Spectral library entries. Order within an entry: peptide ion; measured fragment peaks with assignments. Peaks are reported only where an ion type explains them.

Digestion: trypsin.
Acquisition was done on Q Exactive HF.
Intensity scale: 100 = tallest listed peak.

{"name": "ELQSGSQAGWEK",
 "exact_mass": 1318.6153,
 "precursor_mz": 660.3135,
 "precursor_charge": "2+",
 "peaks": {"129.07": [16, "int AG"],"129.10": [100, "y1-H2O"],"130.09": [15, "y1-NH3"],"147.11": [30, "y1"],"159.09": [17, "Imm-W"],"198.09": [17, "int QS-H2O"],"215.14": [74, "a2"],"216.10": [11, "int QS"],"225.12": [32, "b2-H2O"],"242.15": [13, "int LQ"],"243.13": [13, "b2"],"258.14": [28, "y2-H2O"],"276.15": [17, "y2"],"353.18": [26, "b3-H2O"],"462.23": [15, "y3"],"519.26": [33, "y4"],"530.24": [12, "y10-H2O²⁺"],"590.30": [39, "y5"],"805.38": [13, "y7"],"862.40": [23, "y8"],"949.43": [44, "y9"],"1060.46": [12, "y10-NH3"]}}
Match probability: 99%